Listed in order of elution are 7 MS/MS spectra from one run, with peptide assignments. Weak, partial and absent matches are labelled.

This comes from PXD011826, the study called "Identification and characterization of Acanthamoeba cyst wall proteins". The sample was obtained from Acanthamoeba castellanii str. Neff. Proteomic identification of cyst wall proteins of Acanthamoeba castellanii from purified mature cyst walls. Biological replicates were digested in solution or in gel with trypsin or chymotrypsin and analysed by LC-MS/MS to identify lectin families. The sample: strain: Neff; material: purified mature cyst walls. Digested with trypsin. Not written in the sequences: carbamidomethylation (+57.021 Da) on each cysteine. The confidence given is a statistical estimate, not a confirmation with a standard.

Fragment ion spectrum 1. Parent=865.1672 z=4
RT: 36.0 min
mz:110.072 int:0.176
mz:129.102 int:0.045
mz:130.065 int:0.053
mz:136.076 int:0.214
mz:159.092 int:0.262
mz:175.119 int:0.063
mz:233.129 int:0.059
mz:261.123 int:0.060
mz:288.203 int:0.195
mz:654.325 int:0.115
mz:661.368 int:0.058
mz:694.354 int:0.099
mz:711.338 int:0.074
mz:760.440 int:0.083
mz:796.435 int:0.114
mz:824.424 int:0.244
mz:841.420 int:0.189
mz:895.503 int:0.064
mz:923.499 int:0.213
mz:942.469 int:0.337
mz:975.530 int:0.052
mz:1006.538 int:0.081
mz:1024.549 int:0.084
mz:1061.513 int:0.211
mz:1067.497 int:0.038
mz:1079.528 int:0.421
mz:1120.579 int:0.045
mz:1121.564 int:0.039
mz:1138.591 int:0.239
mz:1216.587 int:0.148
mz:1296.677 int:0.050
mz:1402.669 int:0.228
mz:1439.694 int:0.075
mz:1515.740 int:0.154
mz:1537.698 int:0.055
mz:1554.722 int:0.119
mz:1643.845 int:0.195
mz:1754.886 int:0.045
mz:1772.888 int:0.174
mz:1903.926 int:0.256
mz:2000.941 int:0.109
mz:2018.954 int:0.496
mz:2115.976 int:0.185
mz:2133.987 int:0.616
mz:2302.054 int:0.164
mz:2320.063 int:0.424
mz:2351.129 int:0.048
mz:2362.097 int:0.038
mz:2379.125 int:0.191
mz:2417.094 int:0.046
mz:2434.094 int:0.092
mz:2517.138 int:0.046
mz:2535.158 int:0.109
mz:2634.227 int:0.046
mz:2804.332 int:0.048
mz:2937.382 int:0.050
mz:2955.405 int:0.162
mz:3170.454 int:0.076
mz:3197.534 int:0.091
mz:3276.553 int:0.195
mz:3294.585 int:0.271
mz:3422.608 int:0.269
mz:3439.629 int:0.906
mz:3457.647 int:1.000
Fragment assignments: y1 175.119 | y2 288.203 | y5 694.354 | y6 841.420 | y7 942.469 | y8 1079.528 | y9 1216.587 | y10 1402.669 | y11 1515.740 | y12 1643.845 | y13 1772.888 | y14 1903.926 | y15 2018.954 | y16 2133.987 | y16++ 1067.497 | y17 2320.063 | y18 2434.094 | y19 2535.158 | y20 2634.227 | y22 2804.332 | y25 3197.534 | y26 3294.585 | b2 261.123 | b5 654.325 | b7 824.424 | b8 923.499 | b9 1024.549 | b10 1138.591 | b12 1439.694 | b13 1554.722 | b19 2379.125 | b25 3170.454 | y8-H2O 1061.513 | y13-H2O 1754.886 | y15-H2O 2000.941 | y16-H2O 2115.976 | y17-H2O 2302.054 | y18-NH3 2417.094 | y19-H2O 2517.138 | y26-H2O 3276.553 | b9-H2O 1006.538 | b10-H2O 1120.579 | b10-NH3 1121.564 | b13-NH3 1537.698 | b19-NH3 2362.097 | a2 233.129 | a7 796.435 | a8 895.503 | a19 2351.129 | precursor 3457.647 | internal-PIE[Methyl]HGI 661.368 | Imm-H 110.072 | Imm-Y 136.076 | Imm-W 159.092
Candidate sequences: {"YPIE[Methyl]HGIVTNWDDMEKIWHHTFYNELR": 0.85}
Calculated monoisotopic mass: 3456.6350 Da
Precursor error: +1.4 ppm
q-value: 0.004

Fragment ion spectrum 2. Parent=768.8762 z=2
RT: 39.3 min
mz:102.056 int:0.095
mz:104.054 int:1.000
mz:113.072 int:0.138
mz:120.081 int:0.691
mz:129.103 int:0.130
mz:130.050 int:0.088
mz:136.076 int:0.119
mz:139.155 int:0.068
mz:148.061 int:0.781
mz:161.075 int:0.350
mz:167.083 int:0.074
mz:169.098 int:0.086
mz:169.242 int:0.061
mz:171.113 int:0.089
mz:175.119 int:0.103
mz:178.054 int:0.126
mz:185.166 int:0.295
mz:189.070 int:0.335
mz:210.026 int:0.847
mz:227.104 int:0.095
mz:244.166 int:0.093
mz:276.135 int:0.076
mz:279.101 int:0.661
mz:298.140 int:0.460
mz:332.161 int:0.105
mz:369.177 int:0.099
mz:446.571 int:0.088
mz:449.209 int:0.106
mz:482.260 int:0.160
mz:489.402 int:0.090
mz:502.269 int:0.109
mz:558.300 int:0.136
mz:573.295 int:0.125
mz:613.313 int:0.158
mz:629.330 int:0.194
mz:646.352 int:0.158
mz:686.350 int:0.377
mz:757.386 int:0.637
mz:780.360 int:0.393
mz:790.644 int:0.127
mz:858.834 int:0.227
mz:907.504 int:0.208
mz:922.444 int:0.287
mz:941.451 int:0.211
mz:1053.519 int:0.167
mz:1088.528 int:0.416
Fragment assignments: y1 148.061 | y2 279.101 | y4 449.209 | y7 780.360 | b2 169.098 | b3 298.140 | b4 369.177 | b5 482.260 | b6 629.330 | b7 757.386 | y1-H2O 130.050 | internal-GM-CO 161.075 | internal-LG 171.113 | internal-GM 189.070 | internal-PE 227.104 | internal-FQ 276.135 | internal-PSF 332.161 | internal-PSFLG 502.269 | internal-PEALFQ 686.350 | Imm-E 102.056 | Imm-M 104.054 | Imm-F 120.081
Candidate sequences: {"APEALFQPSFLGME": 0.99}
Calculated monoisotopic mass: 1535.7330 Da
Precursor error: +3.1 ppm
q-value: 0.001
Termini: one end was not made by the enzyme

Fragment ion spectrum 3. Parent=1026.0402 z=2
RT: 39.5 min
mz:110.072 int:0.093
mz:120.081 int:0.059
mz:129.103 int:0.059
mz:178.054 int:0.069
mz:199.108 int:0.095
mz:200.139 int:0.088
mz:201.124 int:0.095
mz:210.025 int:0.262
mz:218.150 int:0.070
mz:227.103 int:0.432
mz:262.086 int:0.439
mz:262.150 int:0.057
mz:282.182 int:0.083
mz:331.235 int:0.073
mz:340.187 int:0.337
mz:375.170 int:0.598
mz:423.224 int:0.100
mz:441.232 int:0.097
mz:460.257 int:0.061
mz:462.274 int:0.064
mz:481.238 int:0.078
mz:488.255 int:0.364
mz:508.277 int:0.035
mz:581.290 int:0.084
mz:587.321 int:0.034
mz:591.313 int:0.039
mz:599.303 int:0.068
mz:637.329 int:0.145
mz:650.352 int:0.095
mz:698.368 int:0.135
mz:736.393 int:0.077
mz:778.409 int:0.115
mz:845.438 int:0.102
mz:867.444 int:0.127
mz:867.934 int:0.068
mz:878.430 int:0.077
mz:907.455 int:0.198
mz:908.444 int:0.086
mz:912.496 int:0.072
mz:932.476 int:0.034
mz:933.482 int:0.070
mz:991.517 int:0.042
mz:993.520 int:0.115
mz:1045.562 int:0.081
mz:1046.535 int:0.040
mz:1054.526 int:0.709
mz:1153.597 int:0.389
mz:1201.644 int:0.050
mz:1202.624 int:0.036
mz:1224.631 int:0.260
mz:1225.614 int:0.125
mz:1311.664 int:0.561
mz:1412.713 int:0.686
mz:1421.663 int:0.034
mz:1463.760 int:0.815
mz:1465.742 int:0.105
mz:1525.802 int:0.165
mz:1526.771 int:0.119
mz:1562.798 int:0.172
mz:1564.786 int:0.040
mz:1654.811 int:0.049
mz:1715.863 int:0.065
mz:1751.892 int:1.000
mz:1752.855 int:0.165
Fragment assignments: y4 481.238 | y6 637.329 | y7 736.393 | y10 993.520 | y14 1463.760 | y15 1562.798 | b2 262.086 | b3 375.170 | b4 488.255 | b5 587.321 | y1-H2O 129.103 | b16-NH3 1715.863 | a4 460.257
Candidate sequences: {"NM[Oxidation]IIVPEMIGSIVGVYNGK picked at isotope +1": 0.65}

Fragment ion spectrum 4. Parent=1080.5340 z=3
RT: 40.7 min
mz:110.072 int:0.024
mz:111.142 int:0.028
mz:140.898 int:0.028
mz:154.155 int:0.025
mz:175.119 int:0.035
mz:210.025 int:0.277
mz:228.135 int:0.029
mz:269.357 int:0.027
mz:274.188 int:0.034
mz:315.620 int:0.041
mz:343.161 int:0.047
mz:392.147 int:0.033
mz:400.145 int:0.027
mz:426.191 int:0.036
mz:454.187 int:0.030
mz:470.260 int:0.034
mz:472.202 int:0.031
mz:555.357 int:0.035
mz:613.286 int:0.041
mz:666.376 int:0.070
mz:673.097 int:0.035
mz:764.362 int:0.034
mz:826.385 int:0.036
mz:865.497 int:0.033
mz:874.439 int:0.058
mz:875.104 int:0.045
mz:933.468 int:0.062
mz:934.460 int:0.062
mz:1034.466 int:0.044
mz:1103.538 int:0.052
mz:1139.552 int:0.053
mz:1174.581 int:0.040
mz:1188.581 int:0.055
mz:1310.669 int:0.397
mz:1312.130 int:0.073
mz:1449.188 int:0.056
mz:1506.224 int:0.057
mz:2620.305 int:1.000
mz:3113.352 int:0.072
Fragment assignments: y1 175.119 | y9 933.468 | y19++ 1103.538 | y21++ 1188.581 | y23 2620.305 | y23++ 1310.669 | y26++ 1506.224 | b3 228.135 | b4 343.161 | b5 472.202 | b5-H2O 454.187 | internal-DEF 392.147 | Imm-H 110.072
Candidate sequences: {"AGVDEFPFVAHLLSWEHEQISSEALEAAR picked at isotope +1": 0.90}
Calculated monoisotopic mass: 3237.5731 Da
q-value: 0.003
Protein match: Ribosomal protein L10, putative (ACA1_061530, L8GXX4)
Protein's organism: Acanthamoeba castellanii

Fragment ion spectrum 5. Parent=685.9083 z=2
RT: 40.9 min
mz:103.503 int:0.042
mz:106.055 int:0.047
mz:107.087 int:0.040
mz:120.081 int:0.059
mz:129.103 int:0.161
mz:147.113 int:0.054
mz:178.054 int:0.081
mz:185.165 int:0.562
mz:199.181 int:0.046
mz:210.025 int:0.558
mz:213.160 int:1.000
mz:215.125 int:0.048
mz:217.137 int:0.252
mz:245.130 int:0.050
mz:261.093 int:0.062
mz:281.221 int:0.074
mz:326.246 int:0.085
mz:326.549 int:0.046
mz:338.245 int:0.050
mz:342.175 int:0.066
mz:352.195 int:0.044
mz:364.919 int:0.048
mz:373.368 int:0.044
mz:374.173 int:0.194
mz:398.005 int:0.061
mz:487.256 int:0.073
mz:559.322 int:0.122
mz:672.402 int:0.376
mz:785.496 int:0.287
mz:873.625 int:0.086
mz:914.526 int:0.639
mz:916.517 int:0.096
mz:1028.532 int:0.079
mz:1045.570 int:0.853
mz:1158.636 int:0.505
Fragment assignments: y1 147.113 | y5 559.322 | y6 672.402 | y7 785.496 | y8 914.526 | y9 1045.570 | y10 1158.636 | b2 213.160 | b3 326.246 | y1-H2O 129.103 | y9-NH3 1028.532 | a2 185.165 | internal-IM-CO 217.137 | internal-IM 245.130 | internal-INN 342.175 | internal-IME 374.173 | internal-LIME 487.256
Candidate sequences: {"VLIMELINNIAK": 0.99}
Calculated monoisotopic mass: 1369.8003 Da
Precursor error: +1.3 ppm
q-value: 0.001
Protein match: ATP synthase subunit beta (ACA1_367940, L8GXZ0)
Protein's organism: Acanthamoeba castellanii
Termini: one end was not made by the enzyme

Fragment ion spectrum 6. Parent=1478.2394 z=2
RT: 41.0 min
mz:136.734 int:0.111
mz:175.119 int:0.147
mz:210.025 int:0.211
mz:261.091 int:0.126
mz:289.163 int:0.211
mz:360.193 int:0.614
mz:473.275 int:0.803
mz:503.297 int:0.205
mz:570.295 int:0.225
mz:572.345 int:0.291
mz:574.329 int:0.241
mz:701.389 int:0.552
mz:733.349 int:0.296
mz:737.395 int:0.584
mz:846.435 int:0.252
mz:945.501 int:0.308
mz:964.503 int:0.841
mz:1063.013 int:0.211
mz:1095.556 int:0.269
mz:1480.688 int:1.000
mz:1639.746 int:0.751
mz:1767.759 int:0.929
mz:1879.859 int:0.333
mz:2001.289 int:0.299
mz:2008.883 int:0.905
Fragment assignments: y1 175.119 | y2 289.163 | y4 503.297 | y5 574.329 | y6 737.395 | y9 964.503 | y10 1095.556 | y15 1639.746 | b5 570.295 | b6 733.349 | b7 846.435 | b8 945.501 | internal-ME 261.091 | internal-PVY 360.193 | internal-PVYL 473.275 | internal-PVYLV 572.345 | internal-PVYLVE 701.389
Candidate sequences: {"LMEPVYLVEIQCPESAMGGIYATLNR picked at isotope +1": 0.90}
Calculated monoisotopic mass: 2953.4388 Da
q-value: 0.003
Protein match: Eukaryotic translation elongation factor 2, putative (ACA1_220140, L8GT20)
Protein's organism: Acanthamoeba castellanii

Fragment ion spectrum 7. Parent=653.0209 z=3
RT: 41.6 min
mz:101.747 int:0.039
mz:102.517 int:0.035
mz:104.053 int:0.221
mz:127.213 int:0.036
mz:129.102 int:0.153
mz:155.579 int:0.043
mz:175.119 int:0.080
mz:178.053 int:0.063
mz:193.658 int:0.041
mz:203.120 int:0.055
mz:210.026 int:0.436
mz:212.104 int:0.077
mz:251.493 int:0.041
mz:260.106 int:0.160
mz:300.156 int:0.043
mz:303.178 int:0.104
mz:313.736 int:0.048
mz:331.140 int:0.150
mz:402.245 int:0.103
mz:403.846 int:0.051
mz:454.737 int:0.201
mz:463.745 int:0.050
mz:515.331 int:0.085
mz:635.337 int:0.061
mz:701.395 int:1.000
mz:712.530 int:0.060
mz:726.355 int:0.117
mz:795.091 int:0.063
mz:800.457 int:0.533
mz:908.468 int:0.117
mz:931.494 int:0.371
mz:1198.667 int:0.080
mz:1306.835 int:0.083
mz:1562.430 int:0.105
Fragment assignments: y1 175.119 | y3 303.178 | y4 402.245 | y5 515.331 | y7 701.395 | y8 800.457 | y9 931.494 | b2 260.106 | b3 331.140 | b7 726.355 | b9-H2O 908.468 | internal-PN 212.104 | internal-GEL 300.156 | Imm-M 104.053
Candidate sequences: {"MQAIAPNLSVMVGELVGAR picked at isotope +1": 0.99}
Calculated monoisotopic mass: 1955.0332 Da
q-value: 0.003
Protein match: Nucleolar protein 58 (ACA1_194930, L8H7G0)
Protein's organism: Acanthamoeba castellanii